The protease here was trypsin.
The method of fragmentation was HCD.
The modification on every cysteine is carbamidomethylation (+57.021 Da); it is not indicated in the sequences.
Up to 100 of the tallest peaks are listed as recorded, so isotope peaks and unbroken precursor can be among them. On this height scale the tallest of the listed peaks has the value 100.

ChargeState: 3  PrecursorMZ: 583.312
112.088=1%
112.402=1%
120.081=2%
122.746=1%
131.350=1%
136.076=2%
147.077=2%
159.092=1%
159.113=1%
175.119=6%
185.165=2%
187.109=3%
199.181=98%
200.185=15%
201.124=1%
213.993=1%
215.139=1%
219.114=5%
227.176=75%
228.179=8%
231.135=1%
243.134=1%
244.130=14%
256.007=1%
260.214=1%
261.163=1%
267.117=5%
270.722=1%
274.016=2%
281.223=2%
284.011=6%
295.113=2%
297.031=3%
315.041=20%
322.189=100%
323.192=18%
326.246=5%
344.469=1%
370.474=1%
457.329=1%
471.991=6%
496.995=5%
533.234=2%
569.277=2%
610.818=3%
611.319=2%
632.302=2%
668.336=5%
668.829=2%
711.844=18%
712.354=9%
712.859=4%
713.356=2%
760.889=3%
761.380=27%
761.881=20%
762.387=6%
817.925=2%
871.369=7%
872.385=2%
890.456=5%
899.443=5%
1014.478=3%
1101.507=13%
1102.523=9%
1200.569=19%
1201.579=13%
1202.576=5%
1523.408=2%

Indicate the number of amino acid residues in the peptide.
Residues: 15.

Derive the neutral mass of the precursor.
1746.914 Da, which is the difference m/z − 1.00728 multiplied by 3.

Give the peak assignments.
175.12 y1 +R, 322.19 y2 +F, 219.11 y3^2+ +N(deam), 890.46 y7, 610.82 y10^2+ +SSR, 668.34 y11^2+ +D, 711.84 y12^2+ +S, 761.38 y13^2+ +V, 817.93 y14^2+ +L, 227.18 b2 +LL, 326.25 b3 +V, 199.18 a2, 159.11 int. VS-CO, 187.11 int. VS, 569.28 int. PGWLN(deam), 112.09 imm R-NH3, 120.08 imm F, 159.09 imm W, 200.19 a2 M+1, 228.18 b2 M+1, 323.19 y2 M+1, 611.32 y10^2+ M+1, 761.88 y13^2+ M+1, 762.39 y13^2+ M+2

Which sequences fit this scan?
1. LLVSDSSRPGWLN(deam)FR, almost certain

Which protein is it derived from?
Acyl-coenzyme A synthetase ACSM5, mitochondrial (ACSM5, Q6NUN0), residues 190 to 204.

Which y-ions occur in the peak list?
y1, y2, y3, y7, y10, y11, y12, y13 and y14.

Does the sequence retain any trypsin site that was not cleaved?
No, none.